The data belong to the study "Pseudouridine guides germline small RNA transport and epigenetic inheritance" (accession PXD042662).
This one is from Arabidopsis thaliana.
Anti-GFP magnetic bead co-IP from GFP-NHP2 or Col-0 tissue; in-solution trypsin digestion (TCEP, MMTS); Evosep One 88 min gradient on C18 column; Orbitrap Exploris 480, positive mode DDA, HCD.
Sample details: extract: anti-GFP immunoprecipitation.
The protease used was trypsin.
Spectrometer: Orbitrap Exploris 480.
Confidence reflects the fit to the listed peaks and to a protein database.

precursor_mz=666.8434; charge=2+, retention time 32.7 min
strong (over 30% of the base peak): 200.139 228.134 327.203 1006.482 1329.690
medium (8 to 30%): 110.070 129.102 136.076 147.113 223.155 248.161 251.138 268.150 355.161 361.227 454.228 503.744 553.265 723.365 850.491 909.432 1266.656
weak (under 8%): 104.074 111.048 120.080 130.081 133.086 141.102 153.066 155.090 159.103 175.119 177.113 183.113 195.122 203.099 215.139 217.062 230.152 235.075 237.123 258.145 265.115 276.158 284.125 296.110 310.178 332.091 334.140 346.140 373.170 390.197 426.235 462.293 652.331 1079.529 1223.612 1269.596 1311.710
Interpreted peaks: 147.113 (y(1) +K); 276.158 (y(2) +E); 390.197 (y(3) +N); 553.265 (y(4) +Y); 652.331 (y(5) +V); 723.365 (y(6) +A); 909.432 (y(8) +GE); 1006.482 (y(9) +P); 503.744 (y(9)++); 228.134 (b(2) +NL); 327.203 (b(3) +V); 129.102 (y(1)-H2O); 258.145 (y(2)-H2O); 373.170 (y(3)-NH3); 310.178 (b(3)-NH3); 200.139 (a(2)); 284.125 (PGE internal); 355.161 (PGEA internal); 454.228 (PGEAV internal); 136.076 (Y immonium)
Suggested sequence: NLVPGEAVYNEK
Probability correct: 99%
Modified residues: none
Calculated mass: 1331.6721 Da
Precursor error: +0.1 ppm
Explained intensity: 62%
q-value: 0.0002